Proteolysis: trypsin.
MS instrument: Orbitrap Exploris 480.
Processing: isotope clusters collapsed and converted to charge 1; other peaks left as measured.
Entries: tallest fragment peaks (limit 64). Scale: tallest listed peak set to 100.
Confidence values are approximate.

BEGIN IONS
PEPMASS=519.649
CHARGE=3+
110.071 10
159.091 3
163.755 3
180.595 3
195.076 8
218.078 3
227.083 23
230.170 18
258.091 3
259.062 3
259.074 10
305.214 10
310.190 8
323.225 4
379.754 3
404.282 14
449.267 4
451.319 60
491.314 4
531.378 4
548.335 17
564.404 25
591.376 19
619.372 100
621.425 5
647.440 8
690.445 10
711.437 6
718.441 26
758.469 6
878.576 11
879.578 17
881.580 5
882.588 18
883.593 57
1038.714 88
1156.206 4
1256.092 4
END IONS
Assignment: [TMTpro]-VSGAVQM[Oxidation]LK[TMTpro] (0.99)
Modified residues: a TMTpro tag on the N-terminus, oxidation on M7 and a TMTpro tag on K9 | Monoisotopic mass: 1555.9253 Da | Share of listed intensity explained: 48% | Backbone bonds with an ion: 8 of 8 | Peptide ends: one end was not made by the enzyme
Peak assignments: 305.214: intact tag; 404.282: b1; 451.319: y1; 491.314: b2; 548.335: b3; 564.404: y2; 591.376: a4; 619.372: b4; 647.440: y3-CH4SO; 690.445: a5; 711.437: y3; 718.441: b5